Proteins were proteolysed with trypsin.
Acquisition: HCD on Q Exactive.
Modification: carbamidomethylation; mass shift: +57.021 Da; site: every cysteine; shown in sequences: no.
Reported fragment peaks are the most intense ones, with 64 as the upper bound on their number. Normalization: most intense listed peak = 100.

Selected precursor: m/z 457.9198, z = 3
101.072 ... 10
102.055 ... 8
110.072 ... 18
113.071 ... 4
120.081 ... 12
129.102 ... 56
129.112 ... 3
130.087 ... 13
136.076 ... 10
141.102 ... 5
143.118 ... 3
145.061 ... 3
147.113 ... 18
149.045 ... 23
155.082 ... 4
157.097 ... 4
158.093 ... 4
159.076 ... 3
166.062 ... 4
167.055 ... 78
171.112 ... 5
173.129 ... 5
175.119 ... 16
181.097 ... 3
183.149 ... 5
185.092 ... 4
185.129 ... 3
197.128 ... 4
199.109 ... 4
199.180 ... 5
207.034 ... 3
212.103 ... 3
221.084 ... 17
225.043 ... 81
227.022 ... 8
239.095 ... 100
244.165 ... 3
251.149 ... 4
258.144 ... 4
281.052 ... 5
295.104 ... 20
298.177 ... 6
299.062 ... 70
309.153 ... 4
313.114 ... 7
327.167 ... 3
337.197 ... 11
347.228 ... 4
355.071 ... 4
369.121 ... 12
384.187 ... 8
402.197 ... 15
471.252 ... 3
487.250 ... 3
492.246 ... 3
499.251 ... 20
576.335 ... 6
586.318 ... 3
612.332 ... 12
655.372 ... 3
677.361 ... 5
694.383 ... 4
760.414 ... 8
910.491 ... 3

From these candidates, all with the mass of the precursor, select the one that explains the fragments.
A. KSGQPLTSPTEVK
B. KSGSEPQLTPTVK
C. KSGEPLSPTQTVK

(C)
A count of matched b and y ions gives 1 for A, 2 for B and 8 for C.

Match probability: 99%
Interpreted peaks:
ion	m/z
immonium Q	101.072
immonium E	102.055
y1-H2O	129.102
y1-NH3	130.087
y1	147.113
b2-NH3	199.109
y6 2+	337.197
y3	347.228
b4-H2O	384.187
b4	402.197
a5	471.252
b5	499.251
y5	576.335
b6	612.332
y6-H2O	655.372
y7	760.414